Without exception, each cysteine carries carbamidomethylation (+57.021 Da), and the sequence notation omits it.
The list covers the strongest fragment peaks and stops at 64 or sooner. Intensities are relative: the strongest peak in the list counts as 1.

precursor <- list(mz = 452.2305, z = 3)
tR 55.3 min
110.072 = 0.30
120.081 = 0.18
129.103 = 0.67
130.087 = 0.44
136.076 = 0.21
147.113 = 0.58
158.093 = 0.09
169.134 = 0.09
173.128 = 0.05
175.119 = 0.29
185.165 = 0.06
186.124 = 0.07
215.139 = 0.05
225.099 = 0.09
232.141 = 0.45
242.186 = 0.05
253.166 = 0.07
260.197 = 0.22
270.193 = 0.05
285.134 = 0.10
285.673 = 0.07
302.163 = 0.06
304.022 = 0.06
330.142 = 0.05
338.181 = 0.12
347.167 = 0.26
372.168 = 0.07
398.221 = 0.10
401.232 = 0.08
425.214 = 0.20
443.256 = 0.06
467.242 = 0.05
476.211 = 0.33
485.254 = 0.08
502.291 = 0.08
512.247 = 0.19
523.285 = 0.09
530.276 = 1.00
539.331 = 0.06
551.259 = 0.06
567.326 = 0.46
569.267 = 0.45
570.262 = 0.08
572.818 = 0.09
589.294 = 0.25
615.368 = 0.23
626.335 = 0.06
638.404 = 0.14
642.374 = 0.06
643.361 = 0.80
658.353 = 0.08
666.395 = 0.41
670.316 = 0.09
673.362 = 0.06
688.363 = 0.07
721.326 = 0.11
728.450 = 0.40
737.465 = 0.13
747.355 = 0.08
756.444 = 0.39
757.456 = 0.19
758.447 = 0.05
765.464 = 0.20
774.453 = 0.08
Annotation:
* 175.119 = y1 +R
* 338.181 = y2 +Y
* 425.214 = y3 +S
* 512.247 = y4 +S
* 569.267 = y5 +G
* 285.134 = y5++
* 670.316 = y6 +T
* 398.221 = b3 +LFH
* 485.254 = b4 +S
* 158.093 = y1-NH3
* 551.259 = y5-H2O
* 467.242 = b4-H2O
* 372.168 = int(FHS)
* 110.072 = immonium H
* 120.081 = immonium F
* 136.076 = immonium Y
Plausible peptides:
1. LFHSLSTGSSYR (very strong)
Modified residues: none; Molecular formula: C60H91N17O19; Precursor mass error: +1.4 ppm; Intensity explained: 21%; Organism: Helicobacter cinaedi; Precursor neutral mass: 1353.670 Da

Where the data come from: Species of origin: Helicobacter cinaedi CCUG 18818 = ATCC BAA-847. Sample details: strain: ATCC BAA-847. Proteins were proteolysed with trypsin. Analysis was carried out on Q Exactive HF.